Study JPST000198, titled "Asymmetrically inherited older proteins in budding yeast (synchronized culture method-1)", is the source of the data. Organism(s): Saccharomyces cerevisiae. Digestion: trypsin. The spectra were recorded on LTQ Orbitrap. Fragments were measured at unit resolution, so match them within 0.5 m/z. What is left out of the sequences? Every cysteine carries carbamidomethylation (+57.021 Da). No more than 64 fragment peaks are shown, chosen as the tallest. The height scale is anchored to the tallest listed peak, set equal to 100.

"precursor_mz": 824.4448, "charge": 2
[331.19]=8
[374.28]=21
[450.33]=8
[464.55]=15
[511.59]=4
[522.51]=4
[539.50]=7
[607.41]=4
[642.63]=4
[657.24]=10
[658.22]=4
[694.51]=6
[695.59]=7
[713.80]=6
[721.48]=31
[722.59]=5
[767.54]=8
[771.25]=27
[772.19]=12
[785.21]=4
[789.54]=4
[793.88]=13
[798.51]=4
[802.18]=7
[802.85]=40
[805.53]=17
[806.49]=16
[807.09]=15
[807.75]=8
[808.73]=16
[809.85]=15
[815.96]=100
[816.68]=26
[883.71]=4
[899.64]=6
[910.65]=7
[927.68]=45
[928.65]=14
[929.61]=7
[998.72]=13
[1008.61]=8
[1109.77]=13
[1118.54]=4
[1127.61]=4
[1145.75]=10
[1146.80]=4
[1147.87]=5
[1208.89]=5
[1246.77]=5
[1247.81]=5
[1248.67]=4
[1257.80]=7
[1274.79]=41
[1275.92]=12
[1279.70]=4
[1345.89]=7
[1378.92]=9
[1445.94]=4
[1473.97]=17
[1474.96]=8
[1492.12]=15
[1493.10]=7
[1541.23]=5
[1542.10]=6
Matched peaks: [(374.28, "y3 +AQR"), (721.48, "y6 +AFE"), (1008.61, "y9 +GTE"), (1109.77, "y10 +T"), (1279.70, "y12 +AV"), (1378.92, "y13 +V"), (1492.12, "y14 +I"), (539.50, "b5"), (798.51, "b8 +TGT"), (927.68, "b9 +E"), (464.55, "b9^2"), (998.72, "b10 +A"), (1145.75, "b11 +F"), (1274.79, "b12 +E"), (1345.89, "b13 +A"), (1473.97, "b14 +Q"), (522.51, "b5-17"), (910.65, "b9-17"), (1257.80, "b12-17"), (511.59, "a5"), (899.64, "a9"), (1246.77, "a12"), (1445.94, "a14"), (722.59, "y6 isotope"), (928.65, "b9 isotope"), (1146.80, "b11 isotope"), (1275.92, "b12 isotope"), (1493.10, "y14 isotope")]
Best hit: RIVAVTGTEAFEAQR
Match probability: 99%
Chemical formula: C71H118N22O23 | Matched intensity: 44% | Backbone bonds with an ion: 12 of 14 | Protein's organism: Saccharomyces cerevisiae